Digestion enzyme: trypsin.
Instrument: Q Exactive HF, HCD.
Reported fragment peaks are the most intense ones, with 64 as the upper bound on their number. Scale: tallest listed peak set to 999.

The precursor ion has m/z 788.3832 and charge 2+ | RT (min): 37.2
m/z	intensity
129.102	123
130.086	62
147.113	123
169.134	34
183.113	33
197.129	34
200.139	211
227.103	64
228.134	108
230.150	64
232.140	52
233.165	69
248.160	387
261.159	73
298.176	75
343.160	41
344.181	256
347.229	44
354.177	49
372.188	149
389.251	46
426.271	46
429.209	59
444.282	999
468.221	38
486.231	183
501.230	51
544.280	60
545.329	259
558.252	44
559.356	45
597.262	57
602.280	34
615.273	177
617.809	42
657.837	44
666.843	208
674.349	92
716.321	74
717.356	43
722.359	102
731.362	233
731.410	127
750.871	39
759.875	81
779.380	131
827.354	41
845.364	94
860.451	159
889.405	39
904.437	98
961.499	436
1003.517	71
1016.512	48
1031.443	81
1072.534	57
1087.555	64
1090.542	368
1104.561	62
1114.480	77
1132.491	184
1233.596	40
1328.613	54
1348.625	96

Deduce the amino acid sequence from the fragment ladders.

A precursor at m/z 788.3832 with charge 2+ means a neutral mass of 1574.752 Da.

Stepping through the y ions from the C-terminus, beginning from water plus a proton (19.018):
y1 147.113: +128.095 = K
y2 248.160: +101.047 = T
y3 347.229: +99.069 = V
y4 444.282: +97.053 = P
y5 545.329: +101.047 = T
y6 731.410: +186.081 = W
y7 860.451: +129.041 = E
y8 961.499: +101.048 = T
y9 1090.542: +129.043 = E
Between the last y ion and the whole peptide (MH+): 485.22 = a gap (residues unknown)

b ladder as read from the N-terminus, with a proton (1.007) as the base:
b 486.231: +485.224 = a gap (residues unknown)
b 615.273: +129.042 = E
b 716.321: +101.048 = T
b 845.364: +129.043 = E
b 1031.443: +186.079 = W
b 1132.491: +101.048 = T
b 1328.613: +196.122 = perhaps P + V (order unknown)
Last b -> MH+ - H2O (whole peptide): 229.14 = perhaps K + T (order unknown)

That gives [485.224 Da]ETEWTPVTK; these steps do not settle the rest.

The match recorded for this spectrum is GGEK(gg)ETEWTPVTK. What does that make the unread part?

The gap of 485.224 is GGEK(gg), calculated 485.223.
Its calculated mass is 1574.758 Da, and the precursor gives 1574.752.

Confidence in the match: 0.99
Labelled peaks: y1-H2O (129.102); y1-NH3 (130.086); y1 (147.113); internal PV-CO (169.134); internal PV (197.129); y2-H2O (230.150); y2 (248.160); internal TPV (298.176); y3 (347.229); internal EK(gg)-H2O (354.177); internal EK(gg) (372.188); y4-H2O (426.271); internal GEK(gg) (429.209); y4 (444.282); b4-H2O (468.221); b4 (486.231); internal EK(gg)E (501.230); y5 (545.329); internal GEK(gg)E (558.252); b5-H2O (597.262); internal EK(gg)ET (602.280); b5 (615.273); y10-H2O++ (657.837); y10++ (666.843); b6 (716.321); y11-H2O++ (722.359); y11++ (731.362); y6 (731.410); y12-H2O++ (750.871); y12++ (759.875); parent-H2O++ (779.380); b7-H2O (827.354); b7 (845.364); y7 (860.451); y8 (961.499); b8 (1031.443); y9-H2O (1072.534); y9 (1090.542); b9-H2O (1114.480); b9 (1132.491); b11 (1328.613)